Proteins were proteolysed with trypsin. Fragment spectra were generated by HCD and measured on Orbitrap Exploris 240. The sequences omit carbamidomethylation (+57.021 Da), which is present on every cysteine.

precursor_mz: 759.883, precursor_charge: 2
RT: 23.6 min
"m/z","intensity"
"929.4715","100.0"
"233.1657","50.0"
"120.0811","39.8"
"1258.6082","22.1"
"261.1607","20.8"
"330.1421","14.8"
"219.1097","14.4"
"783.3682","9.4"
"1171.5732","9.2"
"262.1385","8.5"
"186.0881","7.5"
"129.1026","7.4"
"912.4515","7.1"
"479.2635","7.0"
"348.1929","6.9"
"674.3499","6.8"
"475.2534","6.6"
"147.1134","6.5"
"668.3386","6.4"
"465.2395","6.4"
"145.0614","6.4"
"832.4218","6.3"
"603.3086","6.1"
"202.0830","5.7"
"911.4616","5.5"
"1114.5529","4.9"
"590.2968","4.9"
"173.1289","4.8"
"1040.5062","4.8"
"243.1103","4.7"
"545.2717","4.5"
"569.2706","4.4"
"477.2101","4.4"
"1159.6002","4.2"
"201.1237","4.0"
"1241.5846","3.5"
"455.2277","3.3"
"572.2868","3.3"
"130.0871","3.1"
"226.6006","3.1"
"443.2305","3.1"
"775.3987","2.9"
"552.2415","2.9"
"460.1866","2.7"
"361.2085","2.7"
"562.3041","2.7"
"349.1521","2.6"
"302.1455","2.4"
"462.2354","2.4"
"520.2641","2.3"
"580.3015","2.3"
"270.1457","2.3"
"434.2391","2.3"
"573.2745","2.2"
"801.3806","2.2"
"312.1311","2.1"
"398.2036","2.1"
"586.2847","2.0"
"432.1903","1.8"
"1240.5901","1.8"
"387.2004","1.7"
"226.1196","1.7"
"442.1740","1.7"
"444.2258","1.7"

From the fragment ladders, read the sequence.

Precursor: m/z 759.883; charge: 2+; neutral mass: 1517.751 Da.

y ladder as read from the C-terminus, with water plus a proton (19.018) as the base:
y1 147.1134: +128.0956 = K
y2 262.1385: +115.0251 = D
y3 361.2085: +99.0700 = V
y4 475.2534: +114.0449 = N
y5 603.3086: +128.0552 = Q
y6 674.3499: +71.0413 = A
y7 775.3987: +101.0488 = T
y8 832.4218: +57.0231 = G
y9 929.4715: +97.0497 = P
y11 1114.5529: +185.0814 = possibly A + N, or G + Q
y12 1171.5732: +57.0203 = G
y13 1258.6082: +87.0350 = S
How far from the last y ion to MH+? 260.15 = possibly F + L/I

Starting from a proton (1.007), the b series reads from the N-terminus:
b2 261.1607: +260.1534 = possibly F + L/I
b3 348.1929: +87.0322 = S
b? 462.2354: +114.0425 = possibly N, or G + G
b? 590.2968: +128.0614 = Q

Given the precursor mass, the b ion at 462.2354 and the y ion at 1114.5529 break bonds that are 57.02 apart: G

Together the steps give [260.1534 Da]SGGQPGTAQNVDK, with each open stretch written as its mass.

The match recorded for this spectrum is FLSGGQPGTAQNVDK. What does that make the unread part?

260.1534 = FL (calculated 260.152)
The whole peptide comes to 1517.747 Da, against 1517.751 measured.

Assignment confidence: confident, 99%
What each peak is: 120.0811 (Imm-F), 129.1026 (y1-H2O), 130.0871 (y1-NH3), 145.0614 (internal-SG), 147.1134 (y1), 173.1289 (internal-LS-CO), 186.0881 (internal-GQ), 201.1237 (internal-LS), 202.0830 (internal-SGG), 226.1196 (internal-QP), 233.1657 (a2), 243.1103 (internal-QN), 261.1607 (b2), 262.1385 (y2), 330.1421 (internal-SGGQ), 348.1929 (b3), 361.2085 (y3), 387.2004 (b4-H2O), 434.2391 (a5), 444.2258 (b5-H2O), 455.2277 (internal-PGTAQ), 462.2354 (b5), 465.2395 (y9 2+), 475.2534 (y4), 520.2641 (y10-H2O 2+), 562.3041 (a6), 569.2706 (internal-PGTAQN), 572.2868 (b6-H2O), 573.2745 (b6-NH3), 586.2847 (y12 2+), 590.2968 (b6), 603.3086 (y5), 674.3499 (y6), 775.3987 (y7), 832.4218 (y8), 911.4616 (y9-H2O), 912.4515 (y9-NH3), 929.4715 (y9), 1040.5062 (y10-NH3), 1114.5529 (y11), 1171.5732 (y12), 1240.5901 (b13-NH3), 1241.5846 (y13-NH3), 1258.6082 (y13)